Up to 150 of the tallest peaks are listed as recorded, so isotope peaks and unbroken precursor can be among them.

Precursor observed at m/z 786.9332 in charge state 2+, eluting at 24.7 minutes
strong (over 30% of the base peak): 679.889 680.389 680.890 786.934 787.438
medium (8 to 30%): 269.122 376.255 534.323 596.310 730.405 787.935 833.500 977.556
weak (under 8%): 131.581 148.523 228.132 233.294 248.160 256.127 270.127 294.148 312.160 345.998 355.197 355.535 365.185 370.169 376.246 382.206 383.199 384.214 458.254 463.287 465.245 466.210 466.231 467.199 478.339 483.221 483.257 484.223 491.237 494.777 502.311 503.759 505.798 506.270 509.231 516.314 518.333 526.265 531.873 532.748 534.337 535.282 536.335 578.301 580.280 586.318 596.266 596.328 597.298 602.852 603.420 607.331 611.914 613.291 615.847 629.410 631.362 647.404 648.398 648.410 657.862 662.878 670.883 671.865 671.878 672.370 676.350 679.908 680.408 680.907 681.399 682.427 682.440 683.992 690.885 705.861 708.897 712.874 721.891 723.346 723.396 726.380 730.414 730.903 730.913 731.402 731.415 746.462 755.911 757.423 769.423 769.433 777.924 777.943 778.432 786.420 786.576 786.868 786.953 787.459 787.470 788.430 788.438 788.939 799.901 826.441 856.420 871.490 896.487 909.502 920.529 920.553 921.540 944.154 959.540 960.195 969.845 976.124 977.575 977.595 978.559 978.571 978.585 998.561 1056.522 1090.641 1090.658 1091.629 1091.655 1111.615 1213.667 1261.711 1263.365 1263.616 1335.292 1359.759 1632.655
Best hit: (+42.01)-ATPGNLGSSVLASKTK [99%]
Mods: acetylation on the N-terminus; Error: -0.0 ppm; Share of listed intensity explained: 63%; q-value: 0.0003; Protein match: Phosphatidylinositol 5-phosphate 4-kinase type-2 alpha (Pip4k2a, O70172); Residues: 2-17; Organism: Mus musculus
Labelled peaks: y2 248.160, y3 376.255, y4 463.287, y5 534.323, y6 647.404, y7 746.462, y8 833.500, y9 920.553, y10 977.556, y11 1090.641, y12²⁺ 602.852, y13 1261.711, y13²⁺ 631.362, y14²⁺ 679.889, y15²⁺ 730.405, b3 312.160, b5 483.221, b6 596.310, y5-H2O 516.314, y6-H2O 629.410, y10-H2O 959.540, y14-H2O²⁺ 670.883, y15-NH3²⁺ 721.891, b3-H2O 294.148, b6-H2O 578.301, p-H2O²⁺ 777.924, p-NH3²⁺ 778.432, p²⁺ 786.934, int(TPG) 256.127, int(PGN) 269.122, int(TPGN) 370.169, int(PGNL) 382.206, int(PGN)+i 270.127, y14²⁺+i 680.389, y14²⁺+2i 680.890, y15²⁺+i 730.903, y15²⁺+i 730.913, y15²⁺+2i 731.402, y15²⁺+2i 731.415, p²⁺+i 787.438, p²⁺+2i 787.935, p²⁺+3i 788.430, p²⁺+3i 788.438, y10+i 978.559

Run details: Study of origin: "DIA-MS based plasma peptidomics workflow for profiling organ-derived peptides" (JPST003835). Species: Mus musculus. No protease step here; the peptides were measured undigested. The measurements were made on timsTOF HT.